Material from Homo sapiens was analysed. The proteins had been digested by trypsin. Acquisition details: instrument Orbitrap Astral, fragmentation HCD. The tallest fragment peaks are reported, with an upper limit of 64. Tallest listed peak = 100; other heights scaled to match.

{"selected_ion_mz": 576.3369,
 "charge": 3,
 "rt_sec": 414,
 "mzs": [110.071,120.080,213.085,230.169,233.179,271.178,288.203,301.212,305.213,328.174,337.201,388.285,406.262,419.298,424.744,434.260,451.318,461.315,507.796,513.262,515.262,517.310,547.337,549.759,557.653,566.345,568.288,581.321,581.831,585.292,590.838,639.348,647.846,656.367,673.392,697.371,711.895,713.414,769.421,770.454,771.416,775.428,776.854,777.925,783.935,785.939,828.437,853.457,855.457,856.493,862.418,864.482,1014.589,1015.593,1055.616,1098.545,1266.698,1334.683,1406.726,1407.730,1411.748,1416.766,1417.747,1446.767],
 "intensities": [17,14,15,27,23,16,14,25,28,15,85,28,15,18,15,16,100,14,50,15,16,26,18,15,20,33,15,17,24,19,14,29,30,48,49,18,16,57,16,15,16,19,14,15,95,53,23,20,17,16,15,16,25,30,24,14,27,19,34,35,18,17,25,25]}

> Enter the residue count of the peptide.
The peptide is 9 residues long.

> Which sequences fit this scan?
#1 [TMTpro]-RPDLIDFDK[TMTpro] 99%

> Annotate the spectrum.
ion	m/z
y1	451.318
b3^2	337.201
y3	713.414
b6^2	507.796
b3	673.392
b3-17	656.367
y2	566.345
b6 13C	1015.593
intact tag	305.213
y8	1266.698
b6	1014.589
y4	828.437
b2-17^2	271.178
imm F	120.080
b1	461.315